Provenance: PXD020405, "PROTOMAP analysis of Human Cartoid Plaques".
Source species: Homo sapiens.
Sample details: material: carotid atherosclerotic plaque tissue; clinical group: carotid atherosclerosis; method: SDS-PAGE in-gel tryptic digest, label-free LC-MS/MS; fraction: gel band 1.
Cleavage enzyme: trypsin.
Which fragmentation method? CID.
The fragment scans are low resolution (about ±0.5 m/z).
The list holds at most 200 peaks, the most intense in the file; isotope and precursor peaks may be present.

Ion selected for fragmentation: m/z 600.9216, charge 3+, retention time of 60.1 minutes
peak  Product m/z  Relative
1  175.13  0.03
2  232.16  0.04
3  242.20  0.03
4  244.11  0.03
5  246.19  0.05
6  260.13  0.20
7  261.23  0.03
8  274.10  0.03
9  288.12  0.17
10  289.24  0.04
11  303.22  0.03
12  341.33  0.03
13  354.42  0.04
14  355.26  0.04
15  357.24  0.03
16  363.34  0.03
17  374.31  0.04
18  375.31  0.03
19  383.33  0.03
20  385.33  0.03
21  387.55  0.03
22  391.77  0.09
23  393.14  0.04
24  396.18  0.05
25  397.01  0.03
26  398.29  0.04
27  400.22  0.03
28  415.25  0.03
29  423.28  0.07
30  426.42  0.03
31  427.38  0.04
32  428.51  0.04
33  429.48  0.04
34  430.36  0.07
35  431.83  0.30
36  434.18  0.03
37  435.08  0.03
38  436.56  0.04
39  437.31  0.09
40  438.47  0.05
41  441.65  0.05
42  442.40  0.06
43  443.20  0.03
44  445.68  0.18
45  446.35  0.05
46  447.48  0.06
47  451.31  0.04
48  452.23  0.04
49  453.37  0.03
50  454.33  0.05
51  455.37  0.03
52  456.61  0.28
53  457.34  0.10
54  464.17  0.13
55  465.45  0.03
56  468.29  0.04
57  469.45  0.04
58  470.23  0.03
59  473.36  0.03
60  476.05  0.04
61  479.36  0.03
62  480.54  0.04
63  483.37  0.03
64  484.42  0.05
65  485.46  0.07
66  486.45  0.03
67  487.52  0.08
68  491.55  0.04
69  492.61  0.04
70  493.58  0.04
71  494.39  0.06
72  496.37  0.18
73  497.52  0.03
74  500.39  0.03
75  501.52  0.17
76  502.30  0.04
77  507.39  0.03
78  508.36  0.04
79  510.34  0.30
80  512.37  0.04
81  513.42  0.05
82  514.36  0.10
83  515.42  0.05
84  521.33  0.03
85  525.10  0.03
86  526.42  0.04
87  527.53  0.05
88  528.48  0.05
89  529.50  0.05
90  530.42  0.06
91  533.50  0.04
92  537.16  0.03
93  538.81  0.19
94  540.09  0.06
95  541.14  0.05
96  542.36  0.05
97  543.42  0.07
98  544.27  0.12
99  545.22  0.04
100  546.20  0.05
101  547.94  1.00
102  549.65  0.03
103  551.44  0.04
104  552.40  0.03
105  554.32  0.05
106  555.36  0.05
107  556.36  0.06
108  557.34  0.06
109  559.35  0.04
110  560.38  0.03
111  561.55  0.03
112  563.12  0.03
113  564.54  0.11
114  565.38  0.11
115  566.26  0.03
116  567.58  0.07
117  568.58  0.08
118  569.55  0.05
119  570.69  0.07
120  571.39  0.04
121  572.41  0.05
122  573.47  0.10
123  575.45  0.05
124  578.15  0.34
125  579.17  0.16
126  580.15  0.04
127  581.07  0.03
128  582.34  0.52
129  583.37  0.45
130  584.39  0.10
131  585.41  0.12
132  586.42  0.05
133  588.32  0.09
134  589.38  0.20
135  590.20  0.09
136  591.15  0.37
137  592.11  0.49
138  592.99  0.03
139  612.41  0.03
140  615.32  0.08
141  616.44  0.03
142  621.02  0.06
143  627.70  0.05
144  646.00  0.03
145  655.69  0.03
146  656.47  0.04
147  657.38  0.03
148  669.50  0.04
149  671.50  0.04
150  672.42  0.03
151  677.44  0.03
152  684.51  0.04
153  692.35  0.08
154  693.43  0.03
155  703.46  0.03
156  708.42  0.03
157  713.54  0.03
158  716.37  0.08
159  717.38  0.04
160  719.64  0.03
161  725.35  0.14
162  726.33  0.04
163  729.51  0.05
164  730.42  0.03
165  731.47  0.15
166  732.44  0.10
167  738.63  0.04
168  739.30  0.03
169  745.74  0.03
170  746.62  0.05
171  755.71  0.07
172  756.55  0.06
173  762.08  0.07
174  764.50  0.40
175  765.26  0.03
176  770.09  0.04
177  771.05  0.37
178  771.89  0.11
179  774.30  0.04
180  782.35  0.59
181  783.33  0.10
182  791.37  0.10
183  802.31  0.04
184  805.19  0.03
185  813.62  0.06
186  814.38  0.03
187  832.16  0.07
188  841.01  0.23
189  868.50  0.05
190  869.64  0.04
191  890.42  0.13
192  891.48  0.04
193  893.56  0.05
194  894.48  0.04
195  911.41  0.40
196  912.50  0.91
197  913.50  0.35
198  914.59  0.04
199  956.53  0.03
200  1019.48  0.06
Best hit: C(+71.04)VC(+57.02)KDNVEGFNC(+57.02)ER, 0.70
Neutral mass: 1799.743 Da
Peak annotations:
782.35,y(6)
764.50,y(12)++
911.41,y(7)
578.15,y(4)
510.34,b(8)++
456.61,y(7)++ or y(11)+++
538.81,b(9)++
445.68,b(7)++
579.17,y(4) 13C
725.35,y(5)
890.42,b(7)
464.17,y(3)
544.27,b(4)-H2O
783.33,y(6) 13C
791.37,b(6)
391.77,y(6)++
1019.48,b(8)
891.48,b(7) 13C
726.33,y(5) 13C
434.18,b(3)
274.10,b(2)
175.13,y(1)